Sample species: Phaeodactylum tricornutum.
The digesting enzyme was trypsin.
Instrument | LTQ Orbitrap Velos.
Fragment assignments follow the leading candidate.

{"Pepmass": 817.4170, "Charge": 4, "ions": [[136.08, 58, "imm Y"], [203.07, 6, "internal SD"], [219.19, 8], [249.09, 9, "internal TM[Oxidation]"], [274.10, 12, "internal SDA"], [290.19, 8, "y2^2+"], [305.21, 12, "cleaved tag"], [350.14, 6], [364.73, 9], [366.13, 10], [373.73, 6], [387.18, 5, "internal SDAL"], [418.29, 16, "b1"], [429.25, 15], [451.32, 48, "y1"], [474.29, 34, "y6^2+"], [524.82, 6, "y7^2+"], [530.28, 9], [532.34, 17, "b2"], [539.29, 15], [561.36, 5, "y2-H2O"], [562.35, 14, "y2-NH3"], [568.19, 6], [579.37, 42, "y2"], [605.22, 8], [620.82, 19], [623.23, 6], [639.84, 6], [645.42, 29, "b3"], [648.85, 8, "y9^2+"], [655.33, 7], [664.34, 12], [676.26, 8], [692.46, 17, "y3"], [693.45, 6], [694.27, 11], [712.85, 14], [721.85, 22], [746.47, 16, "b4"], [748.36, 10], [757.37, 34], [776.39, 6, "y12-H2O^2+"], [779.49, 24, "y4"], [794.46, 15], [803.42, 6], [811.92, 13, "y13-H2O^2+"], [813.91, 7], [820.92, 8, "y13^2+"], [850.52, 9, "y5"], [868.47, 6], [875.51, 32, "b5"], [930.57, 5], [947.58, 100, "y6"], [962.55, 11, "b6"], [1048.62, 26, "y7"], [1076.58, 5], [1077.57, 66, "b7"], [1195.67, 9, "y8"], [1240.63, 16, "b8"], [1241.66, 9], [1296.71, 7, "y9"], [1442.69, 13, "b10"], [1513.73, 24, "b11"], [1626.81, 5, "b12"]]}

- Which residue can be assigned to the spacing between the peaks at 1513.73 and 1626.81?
  Gap of 113.08 observed, consistent with residue mass 113.08 for leucine or isoleucine (L/I).

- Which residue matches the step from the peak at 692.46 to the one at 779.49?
  A residue mass of 87.03, that of serine (S), matches the observed gap of 87.03.

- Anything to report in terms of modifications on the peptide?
  Yes, this peptide has an iTRAQ 8-plex tag on the N-terminus, oxidation on M18 and an iTRAQ 8-plex tag on K25.

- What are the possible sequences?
  1. [iTRAQ8plex]-LNLTESDYSDALADSATM[Oxidation]TPASLQK[iTRAQ8plex] - confident

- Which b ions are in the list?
  b1, b2, b3, b4, b5, b6, b7, b8, b10, b11 and b12.

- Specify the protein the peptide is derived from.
  Uncharacterized protein (PTTT1_LOCUS7773, A0A8J9TF71), residues 54 to 78.

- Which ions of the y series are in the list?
  y1, y2, y3, y4, y5, y6, y7, y8, y9 and y13.

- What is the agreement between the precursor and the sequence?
  Calculation gives m/z 817.4194, hence an error of -2.9 ppm.